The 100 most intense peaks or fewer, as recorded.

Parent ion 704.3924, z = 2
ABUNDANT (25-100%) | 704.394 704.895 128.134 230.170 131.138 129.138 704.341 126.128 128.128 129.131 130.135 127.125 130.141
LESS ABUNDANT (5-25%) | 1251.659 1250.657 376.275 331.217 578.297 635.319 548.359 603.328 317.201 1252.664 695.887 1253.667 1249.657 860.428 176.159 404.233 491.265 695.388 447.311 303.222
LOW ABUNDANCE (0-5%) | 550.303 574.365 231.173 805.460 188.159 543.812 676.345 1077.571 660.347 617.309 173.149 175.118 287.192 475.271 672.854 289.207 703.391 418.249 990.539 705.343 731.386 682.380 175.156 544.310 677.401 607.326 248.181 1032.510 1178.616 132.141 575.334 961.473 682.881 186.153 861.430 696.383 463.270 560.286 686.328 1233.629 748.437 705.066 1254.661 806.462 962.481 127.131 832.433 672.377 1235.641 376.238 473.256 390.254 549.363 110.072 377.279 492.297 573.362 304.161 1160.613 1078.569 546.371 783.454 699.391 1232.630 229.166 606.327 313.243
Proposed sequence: [TMT6plex]-TSGQGAETAK[TMT6plex] [high]
PTMs: a TMT 6/10/11-plex tag on the N-terminus and a TMT 6/10/11-plex tag on K10
Formula: C53[13C]8H104N14[15N]2O21
Calculated monoisotopic mass: 1406.7771 Da
Bonds covered: 9 of 9
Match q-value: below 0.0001
Protein match: Coiled-coil and C2 domain-containing protein 1B (Cc2d1b, Q8BRN9)
Taxon: Mus musculus
Order not shown by the fragments: none
Labelled peaks: 376.275 y1 | 447.311 y2 | 548.359 y3 | 677.401 y4 | 748.437 y5 | 805.460 y6 | 990.539 y8 | 1077.571 y9 | 331.217 b1 | 418.249 b2 | 475.271 b3 | 603.328 b4 | 660.347 b5 | 731.386 b6 | 860.428 b7 | 961.473 b8 | 1032.510 b9 | 303.222 a1 | 390.254 a2 | 575.334 a4 | 703.391 a6 | 832.433 a7 | 695.388 parent-H2O++ | 695.887 parent-NH3++ | 704.394 parent++ | 230.170 cleaved tag | 126.128 tag reporter | 127.125 tag reporter | 127.131 tag reporter | 128.128 tag reporter | 128.134 tag reporter | 129.131 tag reporter | 129.138 tag reporter | 130.135 tag reporter | 130.141 tag reporter | 131.138 tag reporter | 132.141 tag reporter M+1 | 231.173 cleaved tag M+1 | 377.279 y1 M+1 | 549.363 y3 M+1 | 696.383 parent-NH3++ M+1 | 704.895 parent++ M+1 | 806.462 y6 M+1 | 861.430 b7 M+1 | 962.481 b8 M+1 | 1078.569 y9 M+1

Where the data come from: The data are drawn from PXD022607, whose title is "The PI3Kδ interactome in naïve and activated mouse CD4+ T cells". Sample from Mus musculus. Conditions of this sample: material: CD4+ T cell blasts; extract: streptavidin affinity purification; mixed: p110δ-AviTag vs control pull-down, unstimulated vs TCR-stimulated. Protein cleavage by trypsin. MS/MS on Q Exactive Plus, fragmentation by HCD.